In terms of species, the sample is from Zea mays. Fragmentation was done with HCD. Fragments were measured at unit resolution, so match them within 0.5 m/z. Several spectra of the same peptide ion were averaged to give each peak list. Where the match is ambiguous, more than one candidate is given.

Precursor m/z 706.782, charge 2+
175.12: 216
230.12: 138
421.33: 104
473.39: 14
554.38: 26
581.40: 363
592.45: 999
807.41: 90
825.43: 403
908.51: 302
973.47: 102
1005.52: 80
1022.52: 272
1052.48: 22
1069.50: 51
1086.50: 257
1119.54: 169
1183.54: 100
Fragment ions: y1 +R (175.12), y3 +VF (421.33), y4 +C[+57.0215] (581.40), y6 +ED (825.43), y8 +NM[+15.9949] (1086.50), y9 +P (1183.54), y9++ (592.45), b2 +DN (230.12), y6-H2O (807.41), y8-NH3 (1069.50)
Possible peptides:
- DNPNM[+15.9949]EDC[+57.0215]VFR	0.99
Modified residues: oxidation on M5 and carbamidomethylation on C8; Formula: C56H85N17O22S2; Calculated mass: 1411.5497 Da; Residues whose order the peaks leave open: D1-N2, N4-M5, E6-D7, V9-F10